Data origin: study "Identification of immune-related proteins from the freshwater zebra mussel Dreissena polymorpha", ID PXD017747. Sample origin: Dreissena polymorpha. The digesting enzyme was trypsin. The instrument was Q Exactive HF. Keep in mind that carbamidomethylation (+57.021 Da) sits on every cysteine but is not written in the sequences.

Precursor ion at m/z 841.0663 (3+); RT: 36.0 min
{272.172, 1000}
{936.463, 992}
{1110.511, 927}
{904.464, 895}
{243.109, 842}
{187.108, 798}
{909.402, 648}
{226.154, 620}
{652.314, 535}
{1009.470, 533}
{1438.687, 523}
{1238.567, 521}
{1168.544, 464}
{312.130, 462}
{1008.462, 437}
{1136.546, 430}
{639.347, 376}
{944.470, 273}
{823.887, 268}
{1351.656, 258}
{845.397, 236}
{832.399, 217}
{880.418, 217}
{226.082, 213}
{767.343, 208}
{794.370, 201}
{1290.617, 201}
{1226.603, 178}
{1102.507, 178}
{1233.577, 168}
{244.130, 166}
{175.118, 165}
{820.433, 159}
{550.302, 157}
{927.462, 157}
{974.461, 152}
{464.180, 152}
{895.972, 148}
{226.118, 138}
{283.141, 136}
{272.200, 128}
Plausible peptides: {"SVGSGFDPKVEQGPQVDEDQM(ox)KK": 0.99}
Modified residues: oxidation on M21 | Molecular formula: C106H169N29O40S | Calculated mass: 2520.1802 Da | Error: -1.3 ppm | Intensity explained: 45% | From protein: aldehyde dehydrogenase (NAD(+)) (DPMN_103504, A0A9D4HA63) | Protein's organism: Dreissena polymorpha | Order taken from the database: S1-V2, S4-D7, P8-K9, V10-Q12, P14-Q15, E18-D19, Q20-K23
Ions assigned: b2+ 187.108 | b3-H2O+ 226.118 | b3+ 244.130 | int QGP 283.141 | y4+ 550.302 | int PKVEQG 639.347 | y6+ 794.370 | y14++ 823.887 | y7-CH4SO+ 845.397 | y16-CH4SO++ 904.464 | y7+ 909.402 | y16-H2O++ 927.462 | y16++ 936.463 | y8-CH4SO+ 944.470 | y8+ 1008.462 | y8+ iso1 1009.470 | y11-CH4SO+ 1226.603 | y10+ 1233.577 | y11+ 1290.617